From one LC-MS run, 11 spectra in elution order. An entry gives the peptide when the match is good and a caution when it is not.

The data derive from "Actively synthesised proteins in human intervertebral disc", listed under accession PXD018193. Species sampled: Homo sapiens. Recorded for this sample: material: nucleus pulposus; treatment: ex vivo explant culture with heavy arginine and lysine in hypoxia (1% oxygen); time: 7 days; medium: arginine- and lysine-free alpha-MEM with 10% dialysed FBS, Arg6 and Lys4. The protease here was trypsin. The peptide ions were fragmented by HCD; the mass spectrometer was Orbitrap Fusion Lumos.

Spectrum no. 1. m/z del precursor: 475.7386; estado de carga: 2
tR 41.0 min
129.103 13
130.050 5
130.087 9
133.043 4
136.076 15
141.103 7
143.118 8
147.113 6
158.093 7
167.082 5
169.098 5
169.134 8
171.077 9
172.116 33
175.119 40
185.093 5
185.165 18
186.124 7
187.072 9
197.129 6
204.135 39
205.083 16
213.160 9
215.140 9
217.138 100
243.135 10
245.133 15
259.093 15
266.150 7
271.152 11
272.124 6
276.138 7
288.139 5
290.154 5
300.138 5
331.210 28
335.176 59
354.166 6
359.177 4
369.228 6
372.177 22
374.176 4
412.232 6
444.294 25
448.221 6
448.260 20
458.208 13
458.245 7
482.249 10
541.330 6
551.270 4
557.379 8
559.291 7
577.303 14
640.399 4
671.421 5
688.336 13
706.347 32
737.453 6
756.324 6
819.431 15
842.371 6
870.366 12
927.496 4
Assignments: 147.113 is y1 +K, 335.176 is y2 +M(cam), 448.260 is y3 +I, 577.303 is y4 +E, 706.347 is y5 +E, 819.431 is y6 +L, 245.133 is b2 +ML, 374.176 is b3 +E, 129.103 is y1-H2O, 130.087 is y1-NH3, 559.291 is y4-H2O, 688.336 is y5-H2O, 217.138 is a2, 354.166 is internal-LEE-H2O, 372.177 is internal-LEE
Candidate: MLEEIM(cam)K
Reliability: 75%

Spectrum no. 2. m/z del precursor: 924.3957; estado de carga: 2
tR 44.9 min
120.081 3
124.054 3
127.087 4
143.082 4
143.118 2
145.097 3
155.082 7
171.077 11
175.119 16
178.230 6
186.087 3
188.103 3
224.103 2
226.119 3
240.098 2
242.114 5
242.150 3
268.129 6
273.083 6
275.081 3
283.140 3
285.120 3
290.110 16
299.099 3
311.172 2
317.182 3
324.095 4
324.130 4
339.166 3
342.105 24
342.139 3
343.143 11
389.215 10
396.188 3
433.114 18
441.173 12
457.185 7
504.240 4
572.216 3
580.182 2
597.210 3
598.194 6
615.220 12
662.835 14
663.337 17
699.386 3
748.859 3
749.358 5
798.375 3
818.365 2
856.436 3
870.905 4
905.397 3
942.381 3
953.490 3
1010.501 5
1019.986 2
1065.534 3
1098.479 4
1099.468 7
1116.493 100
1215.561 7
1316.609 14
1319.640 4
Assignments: 175.119 is y1 +R, 389.215 is y3 +VD, 504.240 is y4 +D, 818.365 is y7 +GQE, 905.397 is y8 +S, 1116.493 is y10 +PN, 1215.561 is y11 +V, 1316.609 is y12 +T, 273.083 is b2 +(carb)-DN, 433.114 is b3 +C(cam), 1098.479 is y10-H2O, 1099.468 is y10-NH3, 615.220 is b5-H2O, 186.087 is internal-GQ, 275.081 is internal-NC(cam), 311.172 is internal-VPN
Candidate: (carb)-DNC(cam)VTVPNSGQEDVDR
Reliability: 90%

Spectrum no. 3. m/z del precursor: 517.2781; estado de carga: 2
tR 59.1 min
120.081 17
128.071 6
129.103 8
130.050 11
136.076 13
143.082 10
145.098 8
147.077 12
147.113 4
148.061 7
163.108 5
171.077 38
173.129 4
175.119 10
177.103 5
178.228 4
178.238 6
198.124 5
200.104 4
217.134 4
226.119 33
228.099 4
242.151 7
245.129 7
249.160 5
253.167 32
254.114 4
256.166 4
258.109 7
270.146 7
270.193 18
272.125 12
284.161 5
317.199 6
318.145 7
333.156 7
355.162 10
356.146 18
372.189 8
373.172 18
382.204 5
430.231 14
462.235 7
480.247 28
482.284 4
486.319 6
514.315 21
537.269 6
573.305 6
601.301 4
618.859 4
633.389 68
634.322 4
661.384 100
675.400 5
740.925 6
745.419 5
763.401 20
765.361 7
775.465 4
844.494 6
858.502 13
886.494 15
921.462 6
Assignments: 148.061 is y1 +Q(deam), 373.172 is y3 +PQ, 270.193 is b2 +IR, 514.315 is b4 +PF, 661.384 is b5 +F, 886.494 is b7 +PQ, 130.050 is y1-H2O, 258.109 is y2-H2O, 355.162 is y3-H2O, 356.146 is y3-NH3, 253.167 is b2-NH3, 486.319 is a4, 633.389 is a5, 858.502 is a7, 120.081 is F immonium
Candidate: IRPFFPQQ(deam)
Reliability: 95%

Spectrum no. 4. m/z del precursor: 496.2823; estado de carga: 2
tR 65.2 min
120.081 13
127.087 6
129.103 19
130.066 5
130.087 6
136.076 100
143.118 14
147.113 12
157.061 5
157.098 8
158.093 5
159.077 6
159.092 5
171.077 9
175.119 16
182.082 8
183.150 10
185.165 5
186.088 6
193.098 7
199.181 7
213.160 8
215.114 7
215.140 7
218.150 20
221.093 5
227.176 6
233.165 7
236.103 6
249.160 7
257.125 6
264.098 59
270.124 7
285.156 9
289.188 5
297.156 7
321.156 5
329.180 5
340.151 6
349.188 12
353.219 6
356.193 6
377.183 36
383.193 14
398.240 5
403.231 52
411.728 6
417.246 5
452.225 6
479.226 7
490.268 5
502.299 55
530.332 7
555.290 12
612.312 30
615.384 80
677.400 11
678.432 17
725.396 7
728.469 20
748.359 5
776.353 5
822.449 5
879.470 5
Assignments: 147.113 is y1 +K, 218.150 is y2 +A, 403.231 is y4 +GQ, 502.299 is y5 +V, 615.384 is y6 +L, 728.469 is y7 +I, 264.098 is b2 +(carb)-GY, 377.183 is b3 +I, 490.268 is b4 +L, 129.103 is y1-H2O, 130.087 is y1-NH3, 329.180 is y3-NH3, 236.103 is a2, 349.188 is a3, 157.098 is internal-VG, 158.093 is internal-GQ-CO, 185.165 is internal-LV-CO, 186.088 is internal-GQ, 199.181 is internal-IL-CO, 213.160 is internal-LV, 227.176 is internal-IL, 257.125 is internal-GQA, 285.156 is internal-VGQ, 356.193 is internal-VGQA, 398.240 is internal-LVGQ, 136.076 is Y immonium
Candidate: (carb)-GYILVGQAK
Reliability: 90%

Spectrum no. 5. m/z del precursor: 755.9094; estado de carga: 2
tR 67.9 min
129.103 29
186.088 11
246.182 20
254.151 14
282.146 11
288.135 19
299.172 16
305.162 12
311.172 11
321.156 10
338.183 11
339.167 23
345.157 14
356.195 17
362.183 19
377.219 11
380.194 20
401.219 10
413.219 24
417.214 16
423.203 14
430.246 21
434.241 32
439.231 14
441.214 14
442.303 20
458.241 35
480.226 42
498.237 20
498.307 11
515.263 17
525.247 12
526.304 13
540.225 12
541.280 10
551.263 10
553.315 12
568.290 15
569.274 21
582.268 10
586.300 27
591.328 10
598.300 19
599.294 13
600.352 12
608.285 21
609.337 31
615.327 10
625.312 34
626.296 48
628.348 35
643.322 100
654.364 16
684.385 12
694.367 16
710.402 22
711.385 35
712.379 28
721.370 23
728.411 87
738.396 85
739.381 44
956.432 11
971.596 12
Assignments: 246.182 is y2 +KV, 442.303 is y4 +PV, 971.596 is y9, 380.194 is b3 +EIH, 540.225 is b4 +C(cam), 956.432 is b8, 362.183 is b3-H2O
Candidate: EIHC(cam)PGYVLPVKV
Reliability: 70%

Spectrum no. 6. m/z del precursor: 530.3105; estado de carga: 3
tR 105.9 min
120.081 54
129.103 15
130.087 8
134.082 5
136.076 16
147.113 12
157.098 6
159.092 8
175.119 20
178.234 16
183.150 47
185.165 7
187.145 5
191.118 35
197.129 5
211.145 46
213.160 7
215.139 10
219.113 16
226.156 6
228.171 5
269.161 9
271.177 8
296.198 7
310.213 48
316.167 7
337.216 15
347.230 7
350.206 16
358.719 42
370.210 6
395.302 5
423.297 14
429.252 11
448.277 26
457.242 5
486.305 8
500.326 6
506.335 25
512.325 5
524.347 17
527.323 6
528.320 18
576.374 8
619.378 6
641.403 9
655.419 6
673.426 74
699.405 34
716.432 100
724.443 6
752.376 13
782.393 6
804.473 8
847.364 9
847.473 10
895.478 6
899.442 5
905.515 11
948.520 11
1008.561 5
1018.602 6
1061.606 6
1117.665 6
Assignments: 147.113 is y1 +K, 347.230 is y3 +SL, 448.277 is y4 +T, 619.378 is y5 +K(carb), 716.432 is y6 +P, 358.719 is y6++, 847.473 is y7 +M, 948.520 is y8 +T, 1061.606 is y9 +L, 219.113 is b2 +FA, 316.167 is b3 +P, 429.252 is b4 +I, 528.320 is b5 +V, 641.403 is b6 +L, 129.103 is y1-H2O, 130.087 is y1-NH3, 699.405 is y6-NH3, 350.206 is y6-NH3++, 724.443 is b7-H2O, 191.118 is a2, 500.326 is a5, 183.150 is internal-PI-CO, 185.165 is internal-IV-CO, 187.145 is internal-LT-CO, 197.129 is internal-LT-H2O, 211.145 is internal-PI, 213.160 is internal-IV, 215.139 is internal-LT, 269.161 is internal-PK(carb), 310.213 is internal-PIV, 370.210 is internal-PK(carb)T, 423.297 is internal-PIVL, 457.242 is internal-PK(carb)TS, 524.347 is internal-PIVLT, 120.081 is F immonium
Candidate: FAPIVLTMPK(carb)TSLK
Reliability: 90%

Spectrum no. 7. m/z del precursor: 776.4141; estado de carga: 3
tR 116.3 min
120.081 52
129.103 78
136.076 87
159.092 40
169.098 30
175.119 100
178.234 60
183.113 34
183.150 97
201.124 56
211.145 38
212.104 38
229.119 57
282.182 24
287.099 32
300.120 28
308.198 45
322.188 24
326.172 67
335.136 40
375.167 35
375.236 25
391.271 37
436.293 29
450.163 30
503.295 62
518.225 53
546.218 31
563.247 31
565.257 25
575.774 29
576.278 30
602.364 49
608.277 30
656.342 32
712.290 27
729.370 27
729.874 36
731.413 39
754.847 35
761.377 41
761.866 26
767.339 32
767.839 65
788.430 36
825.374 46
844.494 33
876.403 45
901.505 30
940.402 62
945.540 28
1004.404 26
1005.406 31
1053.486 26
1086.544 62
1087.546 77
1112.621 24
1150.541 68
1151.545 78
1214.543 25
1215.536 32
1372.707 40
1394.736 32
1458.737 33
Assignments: 175.119 is y1 +R, 375.236 is y3 +SL, 503.295 is y4 +Q, 602.364 is y5 +V, 731.413 is y6 +E, 844.494 is y7 +L, 945.540 is y8 +T, 1372.707 is y12, 169.098 is b2-H2O, 282.182 is b3-H2O, 656.342 is b6-H2O, 375.167 is internal-PNY, 136.076 is Y immonium
Candidate: VSLPNYPAIPSD(cam)ATLEVQSLR
Reliability: 30%
Close rivals: VSLPNYPAIPSDATLE(cam)VQSLR (5%)
The doubt is over which residue is modified.

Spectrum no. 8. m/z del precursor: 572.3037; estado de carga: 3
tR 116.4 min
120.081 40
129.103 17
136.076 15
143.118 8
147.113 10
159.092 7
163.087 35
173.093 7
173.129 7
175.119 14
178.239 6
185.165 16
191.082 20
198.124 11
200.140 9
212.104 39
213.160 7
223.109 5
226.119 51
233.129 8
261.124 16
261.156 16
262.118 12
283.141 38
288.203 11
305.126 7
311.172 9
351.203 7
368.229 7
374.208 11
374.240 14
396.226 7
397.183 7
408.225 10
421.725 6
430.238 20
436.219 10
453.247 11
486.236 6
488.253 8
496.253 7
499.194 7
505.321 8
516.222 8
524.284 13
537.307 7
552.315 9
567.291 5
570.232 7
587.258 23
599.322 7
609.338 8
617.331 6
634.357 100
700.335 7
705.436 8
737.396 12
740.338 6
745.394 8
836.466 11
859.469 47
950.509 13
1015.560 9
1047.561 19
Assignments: 147.113 is y1 +K, 261.156 is y2 +N, 374.240 is y3 +L, 537.307 is y4 +Y, 634.357 is y5 +P, 859.469 is y7 +PQ, 430.238 is y7++, 1015.560 is y9 +GV, 191.082 is b1 +(carb)-F, 305.126 is b2 +N, 516.222 is b4 +PN, 587.258 is b5 +A, 129.103 is y1-H2O, 617.331 is y5-NH3, 745.394 is y6-NH3, 421.725 is y7-NH3++, 499.194 is b4-NH3, 570.232 is b5-NH3, 740.338 is b7-NH3, 163.087 is a1, 198.124 is internal-PQ-CO, 212.104 is internal-NP, 226.119 is internal-PQ, 233.129 is internal-PY-CO, 261.124 is internal-PY, 283.141 is internal-PNA, 374.208 is internal-PYL, 396.226 is internal-PNAI, 397.183 is internal-NPNA, 453.247 is internal-PNAIG, 486.236 is internal-PQPY, 488.253 is internal-PYLN, 552.315 is internal-PNAIGV, 599.322 is internal-PQPYL, 120.081 is F immonium, 136.076 is Y immonium
Candidate: (carb)-FNPNAIGVPQPYLNK
Reliability: 85%

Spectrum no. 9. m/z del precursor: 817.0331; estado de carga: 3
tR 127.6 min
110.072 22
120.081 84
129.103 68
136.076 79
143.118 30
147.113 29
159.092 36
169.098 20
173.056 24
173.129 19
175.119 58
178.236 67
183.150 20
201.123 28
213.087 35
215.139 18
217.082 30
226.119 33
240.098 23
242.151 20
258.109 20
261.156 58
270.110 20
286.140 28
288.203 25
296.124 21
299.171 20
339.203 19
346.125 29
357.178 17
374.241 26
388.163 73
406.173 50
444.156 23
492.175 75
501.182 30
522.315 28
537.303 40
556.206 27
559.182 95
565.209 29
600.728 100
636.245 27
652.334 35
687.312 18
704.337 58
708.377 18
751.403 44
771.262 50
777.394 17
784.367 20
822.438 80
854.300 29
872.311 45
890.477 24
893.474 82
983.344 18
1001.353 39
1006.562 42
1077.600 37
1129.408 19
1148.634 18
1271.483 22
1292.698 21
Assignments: 147.113 is y1 +K, 261.156 is y2 +N, 374.241 is y3 +I, 537.303 is y4 +Y, 652.334 is y5 +D, 751.403 is y6 +V, 822.438 is y7 +A, 893.474 is y8 +A, 1006.562 is y9 +L, 1077.600 is y10 +A, 1148.634 is y11 +A, 173.056 is b1 +(carb)-E, 270.110 is b2 +P, 501.182 is b4 +AC(cam), 129.103 is y1-H2O, 242.151 is internal-AAV, 286.140 is internal-AVD, 346.125 is internal-DTE, 357.178 is internal-AAVD, 444.156 is internal-PAC(cam)D, 559.182 is internal-PAC(cam)DD, 136.076 is Y immonium
Candidate: (carb)-EPAC(cam)DDPDTEQAALAAVDYINK
Reliability: 85%

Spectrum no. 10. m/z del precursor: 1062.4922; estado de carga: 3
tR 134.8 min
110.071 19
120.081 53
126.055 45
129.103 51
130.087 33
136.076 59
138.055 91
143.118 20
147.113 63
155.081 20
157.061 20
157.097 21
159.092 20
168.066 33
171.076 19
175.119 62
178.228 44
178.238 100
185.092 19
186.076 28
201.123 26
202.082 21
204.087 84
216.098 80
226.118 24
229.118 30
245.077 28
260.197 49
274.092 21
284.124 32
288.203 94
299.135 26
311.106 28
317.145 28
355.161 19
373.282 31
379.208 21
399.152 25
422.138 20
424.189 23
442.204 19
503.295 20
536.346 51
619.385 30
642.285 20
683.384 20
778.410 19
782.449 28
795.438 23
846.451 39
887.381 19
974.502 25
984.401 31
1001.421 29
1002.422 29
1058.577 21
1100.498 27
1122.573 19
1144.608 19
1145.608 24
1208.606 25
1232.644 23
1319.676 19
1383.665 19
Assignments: 147.113 is y1 +K, 260.197 is y2 +L, 373.282 is y3 +L, 536.346 is y4 +Y, 683.384 is y5 +M(ox), 846.451 is y6 +Y, 974.502 is y7 +Q, 1208.606 is y9 +SF, 887.381 is b8, 1001.421 is b9 +N, 1100.498 is b10 +V, 129.103 is y1-H2O, 130.087 is y1-NH3, 619.385 is y5-CH4SO, 782.449 is y6-CH4SO, 1144.608 is y9-CH4SO, 284.124 is b3-H2O, 399.152 is b4-H2O, 984.401 is b9-NH3, 299.135 is internal-SQT-H2O, 317.145 is internal-SQT, 424.189 is internal-M(ox)YL, 442.204 is internal-NNNV, 120.081 is F immonium, 136.076 is Y immonium, 1002.422 is b9 isotope, 1145.608 is y9-CH4SO isotope
Candidate: N(deam)SVDELNNNVEAVSQTSSSSFQYM(ox)YLLK as its M+1 isotope
Reliability: 55%
Close rivals: NSVDELN(deam)NNVEAVSQ(deam)TSSSSFQYM(ox)YLLK (10%); NSVDELNN(deam)NVEAVSQ(deam)TSSSSFQYM(ox)YLLK (10%); N(deam)SVDELNNNVEAVSQ(deam)TSSSSFQYM(ox)YLLK (5%)

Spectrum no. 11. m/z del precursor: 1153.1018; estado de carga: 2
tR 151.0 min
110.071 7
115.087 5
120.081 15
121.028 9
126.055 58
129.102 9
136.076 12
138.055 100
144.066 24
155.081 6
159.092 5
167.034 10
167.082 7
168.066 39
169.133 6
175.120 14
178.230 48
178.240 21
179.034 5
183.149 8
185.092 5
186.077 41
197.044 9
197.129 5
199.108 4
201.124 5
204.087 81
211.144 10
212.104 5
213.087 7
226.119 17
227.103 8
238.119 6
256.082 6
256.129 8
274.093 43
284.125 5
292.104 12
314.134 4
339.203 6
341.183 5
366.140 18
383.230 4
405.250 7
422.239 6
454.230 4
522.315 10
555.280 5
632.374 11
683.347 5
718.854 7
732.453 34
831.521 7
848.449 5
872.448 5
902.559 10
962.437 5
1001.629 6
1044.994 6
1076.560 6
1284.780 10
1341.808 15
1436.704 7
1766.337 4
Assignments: 175.120 is y1 +R, 632.374 is y6, 848.449 is y8 +TD, 1076.560 is y10 +DI, 454.230 is b4, 201.124 is a2, 120.081 is F immonium
Candidate: EVPQLTDLSFVDITDSSIGLR
Reliability: 55%